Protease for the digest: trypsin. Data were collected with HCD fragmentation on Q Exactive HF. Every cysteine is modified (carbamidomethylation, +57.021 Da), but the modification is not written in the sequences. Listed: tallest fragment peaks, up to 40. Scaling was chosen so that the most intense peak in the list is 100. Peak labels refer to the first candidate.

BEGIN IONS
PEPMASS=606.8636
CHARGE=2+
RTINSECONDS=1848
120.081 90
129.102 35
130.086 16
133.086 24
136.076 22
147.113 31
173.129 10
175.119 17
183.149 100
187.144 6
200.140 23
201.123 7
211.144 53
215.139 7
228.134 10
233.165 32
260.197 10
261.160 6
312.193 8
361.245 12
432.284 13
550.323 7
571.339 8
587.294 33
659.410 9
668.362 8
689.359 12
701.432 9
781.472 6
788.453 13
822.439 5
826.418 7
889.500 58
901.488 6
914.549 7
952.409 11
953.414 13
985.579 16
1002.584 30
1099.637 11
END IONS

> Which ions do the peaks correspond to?
y1 +K (147.113) | y2 +L (260.197) | y3 +T (361.245) | y4 +A (432.284) | y6 +NI (659.410) | y7 +E (788.453) | y8 +T (889.500) | y9 +L (1002.584) | y10 +P (1099.637) | y10(2+) (550.323) | b2 +IP (211.144) | b6 (668.362) | y1-H2O (129.102) | y1-NH3 (130.086) | a2 (183.149) | int LT-CO (187.144) | int NI-CO (200.140) | int LT (215.139) | int NI (228.134) | int PLT (312.193)

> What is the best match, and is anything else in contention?
IPLTENIATLK
Chance of being right: 99%

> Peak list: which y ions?
y1, y2, y3, y4, y6, y7, y8, y9 and y10.

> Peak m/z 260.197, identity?
Peak m/z 260.197 -> y2: the last 2 residues (LK), charge 1+.

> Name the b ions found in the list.
b2 and b6.